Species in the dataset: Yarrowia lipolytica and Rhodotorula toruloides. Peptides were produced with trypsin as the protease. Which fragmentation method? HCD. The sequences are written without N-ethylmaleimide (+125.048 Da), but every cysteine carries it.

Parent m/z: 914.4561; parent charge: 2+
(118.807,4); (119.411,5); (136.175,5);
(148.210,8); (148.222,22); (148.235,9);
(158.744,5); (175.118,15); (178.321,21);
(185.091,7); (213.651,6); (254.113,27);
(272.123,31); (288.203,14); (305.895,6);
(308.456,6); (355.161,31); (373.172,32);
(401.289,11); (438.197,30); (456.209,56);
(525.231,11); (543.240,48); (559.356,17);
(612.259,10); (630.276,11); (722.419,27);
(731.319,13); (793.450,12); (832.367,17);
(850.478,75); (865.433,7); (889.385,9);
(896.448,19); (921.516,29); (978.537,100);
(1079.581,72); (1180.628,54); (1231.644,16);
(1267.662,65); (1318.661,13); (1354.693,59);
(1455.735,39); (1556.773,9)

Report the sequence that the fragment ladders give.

Converting the precursor at m/z 914.4561 (2+) to neutral mass gives 1826.898 Da.

In the y series, reading runs from the C-terminus and begins at water plus a proton (19.018):
y1 175.118: +156.100 = R
y2 288.203: +113.085 = L/I
y3 401.289: +113.086 = L/I
y5 559.356: +158.067 = possibly A + S, or G + T
y6 722.419: +163.063 = Y
y7 793.450: +71.031 = A
y8 850.478: +57.028 = G
y9 921.516: +71.038 = A
y10 978.537: +57.021 = G
y11 1079.581: +101.044 = T
y12 1180.628: +101.047 = T
y13 1267.662: +87.034 = S
y14 1354.693: +87.031 = S
y15 1455.735: +101.042 = T
y16 1556.773: +101.038 = T
From the final y ion to the whole peptide (MH+): 271.13 = possibly D + R

b ladder (N-terminus first), start = proton (1.007):
b ion 272.123: +271.116 = possibly D + R
b ion 373.172: +101.049 = T

Result: {271.116}TTSSTTGAGAY{158.067}LLR, incomplete where a mass is shown. Mass does not tell L from I, so L stands for either.

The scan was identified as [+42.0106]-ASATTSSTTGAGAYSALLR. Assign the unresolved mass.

Gap 271.116 -> [+42.0106]-ASA (271.117)
Gap 158.067 -> SA (158.069)
Calculated mass 1826.901 Da; observed 1826.898 Da.

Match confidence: near certain
Interpreted peaks: 175.118 (y(1)), 254.113 (b(3)-18), 272.123 (b(3)), 288.203 (y(2)), 355.161 (b(4)-18), 373.172 (b(4)), 401.289 (y(3)), 456.209 (b(5)-18), 543.240 (b(6)-18), 559.356 (y(5)), 630.276 (b(7)-18), 722.419 (y(6)), 731.319 (b(8)-18), 793.450 (y(7)), 832.367 (b(9)-18), 850.478 (y(8)), 889.385 (b(10)-18), 921.516 (y(9)), 978.537 (y(10)), 1079.581 (y(11)), 1180.628 (y(12)), 1267.662 (y(13)), 1354.693 (y(14)), 1455.735 (y(15)), 1556.773 (y(16))